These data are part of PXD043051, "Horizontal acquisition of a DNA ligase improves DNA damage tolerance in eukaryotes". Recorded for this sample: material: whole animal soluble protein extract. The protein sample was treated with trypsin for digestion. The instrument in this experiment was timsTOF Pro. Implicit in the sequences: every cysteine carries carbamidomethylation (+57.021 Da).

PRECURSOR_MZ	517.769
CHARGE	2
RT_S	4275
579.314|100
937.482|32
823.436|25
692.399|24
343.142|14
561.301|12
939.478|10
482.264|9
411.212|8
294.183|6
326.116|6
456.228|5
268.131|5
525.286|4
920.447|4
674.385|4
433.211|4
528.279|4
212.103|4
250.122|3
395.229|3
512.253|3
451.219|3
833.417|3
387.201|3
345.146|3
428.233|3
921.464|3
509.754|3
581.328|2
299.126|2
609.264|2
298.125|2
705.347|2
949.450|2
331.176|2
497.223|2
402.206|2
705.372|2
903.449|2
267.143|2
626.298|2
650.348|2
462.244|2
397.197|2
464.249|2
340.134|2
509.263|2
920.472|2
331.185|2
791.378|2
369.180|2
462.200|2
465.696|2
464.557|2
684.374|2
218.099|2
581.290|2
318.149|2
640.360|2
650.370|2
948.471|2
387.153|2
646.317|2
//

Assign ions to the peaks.
294.183 → y2
395.229 → y3
482.264 → y4
579.314 → y5
692.399 → y6
823.436 → y7
937.482 → y8
212.103 → b2
343.142 → b3
456.228 → b4
464.249 → y4-H2O
561.301 → y5-H2O
674.385 → y6-H2O
920.447 → y8-NH3
326.116 → b3-NH3
428.233 → a4
509.263 → precursor-NH3++
433.211 → int(PSTF)

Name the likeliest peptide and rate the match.
PNMLPSTFK
ID confidence: confident

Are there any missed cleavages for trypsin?
There are none.

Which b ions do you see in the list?
b2, b3 and b4.

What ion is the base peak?
The ion y5 accounts for m/z 579.314: the last 5 residues (PSTFK), charge 1+.